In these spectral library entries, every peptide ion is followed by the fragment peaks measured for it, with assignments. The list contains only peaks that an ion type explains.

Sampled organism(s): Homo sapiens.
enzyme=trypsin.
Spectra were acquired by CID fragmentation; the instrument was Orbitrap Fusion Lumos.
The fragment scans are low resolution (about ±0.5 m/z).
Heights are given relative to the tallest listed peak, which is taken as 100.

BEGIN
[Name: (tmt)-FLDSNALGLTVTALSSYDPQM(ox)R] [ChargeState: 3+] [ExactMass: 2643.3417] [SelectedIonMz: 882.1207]
| m/z (Th) | rel_int | annotation |
| :-: | :-: | :-: |
| 547.22 | 39 | y4 |
| 548.22 | 6 | y4 isotope |
| 662.32 | 23 | y5 |
| 671.81 | 29 | b11-H2O++ |
| 722.46 | 11 | b12-H2O++ |
| 731.56 | 13 | b12++ |
| 758.11 | 100 | b13-H2O++ |
| 767.05 | 9 | b13++ |
| 806.42 | 5 | b5 |
| 823.55 | 53 | b14++ |
| 825.32 | 31 | y6 |
| 826.36 | 5 | y6 isotope |
| 858.03 | 9 | b15-H2O++ |
| 860.44 | 12 | b6-NH3 |
| 866.95 | 24 | b15++ |
| 901.48 | 8 | b16-H2O++ |
| 912.42 | 24 | y7 |
| 913.40 | 7 | y7 isotope |
| 983.21 | 21 | b17-H2O++ |
| 990.61 | 8 | b7 |
| 991.78 | 4 | b7 isotope |
| 999.33 | 31 | y8 |
| 1112.51 | 9 | y9 |
| 1160.63 | 12 | b9 |
| 1161.54 | 5 | b9 isotope |
| 1243.66 | 4 | b10-H2O |
| 1284.59 | 6 | y11 |
| 1360.76 | 9 | b11 |
END
Conf.: confident